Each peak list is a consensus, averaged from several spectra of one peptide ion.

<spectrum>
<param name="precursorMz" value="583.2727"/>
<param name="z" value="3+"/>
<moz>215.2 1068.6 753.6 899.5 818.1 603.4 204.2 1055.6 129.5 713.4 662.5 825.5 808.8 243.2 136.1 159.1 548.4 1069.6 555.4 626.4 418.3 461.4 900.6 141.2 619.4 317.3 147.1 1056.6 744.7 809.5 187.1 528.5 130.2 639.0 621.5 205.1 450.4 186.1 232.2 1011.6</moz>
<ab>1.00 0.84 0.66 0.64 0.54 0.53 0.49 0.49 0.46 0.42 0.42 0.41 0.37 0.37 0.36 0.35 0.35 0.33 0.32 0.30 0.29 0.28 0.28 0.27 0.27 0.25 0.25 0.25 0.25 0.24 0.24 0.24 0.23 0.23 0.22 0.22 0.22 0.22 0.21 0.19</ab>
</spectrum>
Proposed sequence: LENDAHGWYNSGSLGK [almost certain, 99%]
Modifications: none
Molecular formula: C76H110N22O26
Share of listed intensity explained: 57%
Order taken from the database: N3-D4, G12-S13
Fragment ions: 136.1 -> imm Y, 147.1 -> y1, 159.1 -> imm W, 186.1 -> y2-H2O, 187.1 -> y2-NH3, 204.2 -> y2, 215.2 -> a2, 243.2 -> b2, 317.3 -> y3, 461.4 -> y5, 548.4 -> y6, 603.4 -> y11++, 639.0 -> y12++, 662.5 -> y7, 753.6 -> y14++, 818.1 -> y15++, 825.5 -> y8, 1011.6 -> y9, 1068.6 -> y10, 1069.6 -> y10 isotope

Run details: Sample organism: Zea mays. Fragmentation by HCD. Expect fragment mass errors of up to 0.5 m/z.